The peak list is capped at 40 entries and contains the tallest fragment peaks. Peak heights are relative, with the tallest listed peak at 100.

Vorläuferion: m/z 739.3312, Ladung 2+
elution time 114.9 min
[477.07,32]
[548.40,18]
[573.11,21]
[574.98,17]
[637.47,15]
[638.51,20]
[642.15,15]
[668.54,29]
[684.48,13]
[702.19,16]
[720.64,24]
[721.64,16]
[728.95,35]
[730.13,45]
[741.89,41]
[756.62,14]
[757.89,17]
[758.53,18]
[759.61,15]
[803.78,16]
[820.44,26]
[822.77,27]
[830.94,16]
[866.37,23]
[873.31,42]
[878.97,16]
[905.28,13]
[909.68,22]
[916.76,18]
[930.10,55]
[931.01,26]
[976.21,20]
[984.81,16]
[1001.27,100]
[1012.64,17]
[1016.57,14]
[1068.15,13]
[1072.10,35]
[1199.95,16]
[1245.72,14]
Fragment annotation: 477.07 (y4) | 905.28 (y8) | 976.21 (y9) | 573.11 (b5) | 702.19 (b6) | 930.10 (b8) | 1001.27 (b9) | 1072.10 (b10) | 730.13 (prec-H2O^2) | 931.01 (b8 13C)
First choice: [-17.0265]-QENFAEEVAAQMK, 99%
PTMs: cyclisation to pyroglutamate on the N-terminus
Error: -5.2 ppm
Bond coverage: 6 of 12
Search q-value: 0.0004
From protein: Elongation factor Ts (tsf, A0A2A5TA19)
Location: 201-213
Taxon: Eubacterium maltosivorans
Order not shown by the fragments: Q1-F4, E7-V8, Q11-K13

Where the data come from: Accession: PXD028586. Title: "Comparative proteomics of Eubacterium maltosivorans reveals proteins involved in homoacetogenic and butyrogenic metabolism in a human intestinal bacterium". Species sampled: Eubacterium maltosivorans. Cells harvested at late exponential phase; in-stage-tip preparation with DTT reduction, acrylamide alkylation, on-tip trypsin digestion on C18 membranes; nanoLC-MS/MS on an LTQ-Orbitrap XL. Recorded for this sample: material: cells; time: late exponential phase. The digestion used trypsin. Acquired with CID fragmentation. Low-resolution MS/MS; allow 0.5 m/z on fragment masses.